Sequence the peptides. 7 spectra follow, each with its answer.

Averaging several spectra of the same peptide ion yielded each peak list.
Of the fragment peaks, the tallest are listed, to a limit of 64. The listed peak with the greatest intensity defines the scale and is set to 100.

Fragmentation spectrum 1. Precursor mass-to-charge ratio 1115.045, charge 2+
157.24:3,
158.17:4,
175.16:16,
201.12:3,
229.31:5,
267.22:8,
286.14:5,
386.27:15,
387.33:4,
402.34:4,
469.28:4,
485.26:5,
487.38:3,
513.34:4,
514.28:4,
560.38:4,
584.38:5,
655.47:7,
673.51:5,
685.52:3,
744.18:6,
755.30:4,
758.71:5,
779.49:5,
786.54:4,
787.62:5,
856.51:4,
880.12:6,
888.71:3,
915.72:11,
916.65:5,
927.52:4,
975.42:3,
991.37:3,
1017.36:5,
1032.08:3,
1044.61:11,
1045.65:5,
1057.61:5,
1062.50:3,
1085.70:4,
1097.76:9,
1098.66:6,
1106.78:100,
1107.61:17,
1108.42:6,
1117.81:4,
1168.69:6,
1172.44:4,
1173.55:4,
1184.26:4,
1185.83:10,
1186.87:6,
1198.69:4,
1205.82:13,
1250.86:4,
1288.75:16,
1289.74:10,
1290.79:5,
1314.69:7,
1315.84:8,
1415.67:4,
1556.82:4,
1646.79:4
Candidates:
- REQVAAMEEQGGQAALGWAAR [99%]
Cleavages seen: 10 of 20
Assignments: y1-H2O (157.24), y1-NH3 (158.17), y1 (175.16), y2-NH3 (229.31), b2 (286.14), a3 (386.27), b4 (513.34), y5 (560.38), b5 (584.38), y6 (673.51), b7 (786.54), b8 (915.72), b8 isotope (916.65), b9 (1044.61), b9 isotope (1045.65), y11 (1057.61), y12-NH3 (1168.69), b10 (1172.44), b10 isotope (1173.55), y12 (1185.83), y12 isotope (1186.87), y13 (1314.69)

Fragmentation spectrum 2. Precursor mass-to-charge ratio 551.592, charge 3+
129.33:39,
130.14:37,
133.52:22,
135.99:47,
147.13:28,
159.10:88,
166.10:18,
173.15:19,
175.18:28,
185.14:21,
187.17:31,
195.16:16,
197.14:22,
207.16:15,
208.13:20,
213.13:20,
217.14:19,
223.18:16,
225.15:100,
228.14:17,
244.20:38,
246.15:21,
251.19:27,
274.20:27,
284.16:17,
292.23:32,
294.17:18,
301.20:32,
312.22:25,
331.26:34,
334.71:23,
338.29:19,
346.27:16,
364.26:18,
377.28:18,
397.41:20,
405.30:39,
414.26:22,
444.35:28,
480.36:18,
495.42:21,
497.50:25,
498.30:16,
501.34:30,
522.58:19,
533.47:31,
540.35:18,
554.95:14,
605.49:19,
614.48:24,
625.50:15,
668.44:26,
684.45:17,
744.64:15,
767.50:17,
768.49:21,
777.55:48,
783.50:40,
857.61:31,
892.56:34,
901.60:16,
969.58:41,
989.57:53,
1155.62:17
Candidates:
- SHSWWWDSHISPK [99%]
Cleavages seen: 9 of 12
Assignments: y1 (147.13), imm. W (159.10), a2 (197.14), b2-H2O (207.16), b2 (225.15), y2 (244.20), a3 (284.16), b3-H2O (294.17), b3 (312.22), y3 (331.26), y6 2+ (334.71), y4 (444.35), b9 2+ (605.49), y6 (668.44), b5 (684.45), y7 or y12 2+ (783.50), y8 (969.58), y9 (1155.62)

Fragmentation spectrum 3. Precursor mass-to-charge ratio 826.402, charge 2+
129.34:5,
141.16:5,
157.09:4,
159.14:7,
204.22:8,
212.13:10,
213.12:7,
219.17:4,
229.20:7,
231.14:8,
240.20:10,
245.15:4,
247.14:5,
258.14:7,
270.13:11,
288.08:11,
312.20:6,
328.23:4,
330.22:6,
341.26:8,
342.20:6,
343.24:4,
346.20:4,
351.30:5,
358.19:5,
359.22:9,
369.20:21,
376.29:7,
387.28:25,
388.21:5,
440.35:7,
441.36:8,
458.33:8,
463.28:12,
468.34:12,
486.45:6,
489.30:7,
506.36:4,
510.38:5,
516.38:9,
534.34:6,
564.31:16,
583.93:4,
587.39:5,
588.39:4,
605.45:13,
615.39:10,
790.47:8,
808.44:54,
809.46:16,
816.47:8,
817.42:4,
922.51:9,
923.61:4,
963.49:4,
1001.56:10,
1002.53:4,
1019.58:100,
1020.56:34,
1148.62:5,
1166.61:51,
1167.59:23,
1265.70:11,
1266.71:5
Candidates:
- VGTEVFPNPFTSGDGK [99%]
Cleavages seen: 11 of 15
Assignments: b2 (157.09), y2 (204.22), b3-H2O (240.20), b3 (258.14), y4-H2O (358.19), a4 or y4-NH3 (359.22), b4-H2O (369.20), y4 (376.29), b4 (387.28), b4 isotope (388.21), a5 (458.33), y5 (463.28), b5-H2O (468.34), b5 (486.45), y10 2+ (510.38), y6 (564.31), y11 2+ (583.93), a6 (605.45), b6-H2O (615.39), y8-H2O (790.47), y8 (808.44), y8 isotope (809.46), a8 (816.47), y9 (922.51), y10-H2O (1001.56), y10 (1019.58), y10 isotope (1020.56), y11-H2O (1148.62), y11 (1166.61), y11 isotope (1167.59), y12 (1265.70), y12 isotope (1266.71)

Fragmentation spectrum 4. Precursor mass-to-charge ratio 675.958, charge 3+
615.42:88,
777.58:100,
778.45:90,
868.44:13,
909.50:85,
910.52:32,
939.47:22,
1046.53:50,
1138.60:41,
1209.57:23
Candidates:
- SNGDVAADSYHMYPEDVR [90%]
Cleavages seen: 6 of 17
Assignments: y5 (615.42), y13 2+ (777.58), y6 (778.45), y7 (909.50), y7 isotope (910.52), y8 (1046.53), y9 (1209.57)

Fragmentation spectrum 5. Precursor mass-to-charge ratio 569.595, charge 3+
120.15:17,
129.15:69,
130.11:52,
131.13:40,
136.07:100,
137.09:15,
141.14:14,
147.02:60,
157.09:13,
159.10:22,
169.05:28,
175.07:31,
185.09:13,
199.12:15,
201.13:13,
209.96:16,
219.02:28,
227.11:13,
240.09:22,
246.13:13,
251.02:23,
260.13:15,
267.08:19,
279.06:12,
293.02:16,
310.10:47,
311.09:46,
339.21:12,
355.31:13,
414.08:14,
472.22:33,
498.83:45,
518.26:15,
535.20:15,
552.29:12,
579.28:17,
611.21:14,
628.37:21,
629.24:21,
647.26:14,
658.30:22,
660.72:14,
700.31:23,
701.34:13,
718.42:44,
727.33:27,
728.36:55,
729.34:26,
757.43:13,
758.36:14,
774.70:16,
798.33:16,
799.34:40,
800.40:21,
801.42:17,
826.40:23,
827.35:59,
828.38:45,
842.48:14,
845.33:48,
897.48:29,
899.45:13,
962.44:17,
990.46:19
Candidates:
- SAIDYYEM[Oxidation]AETNKR [99%]
Cleavages seen: 8 of 13
Assignments: imm. Y (136.07), b2-H2O (141.14), y1-H2O (157.09), b2 (159.10), y1 (175.07), y4 (518.26), y9 2+ (579.28), y5-H2O (629.24), y5 (647.26), y10 2+ (660.72), y6-H2O (700.31), y6-H2O isotope (701.34), y6 (718.42), b7 (842.48)

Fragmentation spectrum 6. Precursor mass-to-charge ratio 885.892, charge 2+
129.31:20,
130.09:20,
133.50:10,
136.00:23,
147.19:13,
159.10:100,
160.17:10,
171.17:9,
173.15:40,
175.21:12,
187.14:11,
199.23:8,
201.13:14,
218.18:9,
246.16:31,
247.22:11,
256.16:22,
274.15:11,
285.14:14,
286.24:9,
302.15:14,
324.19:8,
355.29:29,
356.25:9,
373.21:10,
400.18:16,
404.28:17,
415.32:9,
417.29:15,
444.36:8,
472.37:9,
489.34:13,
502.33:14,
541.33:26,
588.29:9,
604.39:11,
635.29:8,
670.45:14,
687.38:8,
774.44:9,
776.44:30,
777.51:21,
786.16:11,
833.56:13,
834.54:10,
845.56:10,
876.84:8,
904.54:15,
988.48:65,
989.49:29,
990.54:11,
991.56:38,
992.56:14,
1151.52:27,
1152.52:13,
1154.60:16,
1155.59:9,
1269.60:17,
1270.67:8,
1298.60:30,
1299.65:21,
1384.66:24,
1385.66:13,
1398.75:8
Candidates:
- SLWDDYSAYEHWAK [99%]
Cleavages seen: 12 of 13
Assignments: imm. Y (136.00), y1 (147.19), imm. W (159.10), a2 (173.15), b2 (201.13), y2 (218.18), y3 (404.28), b4 (502.33), y4 (541.33), y10 2+ (635.29), y5 (670.45), y12 2+ (786.16), y6 (833.56), parent-H2O 2+ (876.84), y7 (904.54), y8 (991.56), y8 isotope (992.56), y9 (1154.60), y9 isotope (1155.59), y10 (1269.60), y10 isotope (1270.67), y11 (1384.66), y11 isotope (1385.66)

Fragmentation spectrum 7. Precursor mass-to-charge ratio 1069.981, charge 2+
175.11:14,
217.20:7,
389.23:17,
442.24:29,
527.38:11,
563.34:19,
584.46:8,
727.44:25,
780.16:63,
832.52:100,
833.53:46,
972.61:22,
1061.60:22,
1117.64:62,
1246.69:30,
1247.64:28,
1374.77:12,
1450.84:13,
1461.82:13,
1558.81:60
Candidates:
- SSFGSDPSQEGIDGPEMAVTK [90%]
Cleavages seen: 7 of 20
Assignments: b2 (175.11), b6-H2O (563.34), y15 2+ (780.16), y8 (832.52), y8 isotope (833.53), y11 (1117.64), y12 (1246.69), y12 isotope (1247.64), y13 (1374.77), y14 (1461.82), y15 (1558.81)

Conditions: Taxonomy: Zea mays. The data were collected using HCD fragmentation. The fragment scans are low resolution (about ±0.5 m/z).